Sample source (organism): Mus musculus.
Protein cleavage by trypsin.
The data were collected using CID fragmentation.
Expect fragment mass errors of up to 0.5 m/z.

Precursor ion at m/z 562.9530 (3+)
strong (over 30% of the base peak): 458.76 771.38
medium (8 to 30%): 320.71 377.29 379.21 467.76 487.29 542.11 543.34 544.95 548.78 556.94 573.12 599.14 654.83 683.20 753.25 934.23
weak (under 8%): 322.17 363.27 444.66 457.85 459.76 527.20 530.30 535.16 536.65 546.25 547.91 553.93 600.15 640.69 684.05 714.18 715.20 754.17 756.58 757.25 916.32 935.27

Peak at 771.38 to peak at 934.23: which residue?
Between the peaks lies a gap of 162.85, matching tyrosine (Y), for which the residue mass is 163.06.

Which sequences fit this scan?
[TMT6plex]-AGAGGPLYGDGYGFR (99%)

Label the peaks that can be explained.
y2 (322.17), y3 (379.21), y4 (542.11), y5 (599.14), y6 (714.18), y7 (771.38), y8 (934.23), y8 2+ (467.76), b5 (543.34), b6 2+ (320.71), b7 (753.25), b8 2+ (458.76), b9 2+ (487.29), b10 2+ (544.95), b12 2+ (654.83), b13 2+ (683.20), b7 2+ or y7-H2O 2+ (377.29), b11 2+ or y10 2+ (573.12), precursor-H2O 3+ (556.94), y5 M+1 (600.15), y6 M+1 (715.20), b7 M+1 (754.17), y8 M+1 (935.27)

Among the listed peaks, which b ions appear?
b5, b6, b7, b8, b9, b10, b12 and b13.

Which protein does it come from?
SRC kinase signaling inhibitor 1 (Srcin1, A0A571BG39), residues 455 to 469.

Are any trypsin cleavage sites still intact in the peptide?
It has none.

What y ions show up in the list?
y2, y3, y4, y5, y6, y7 and y8.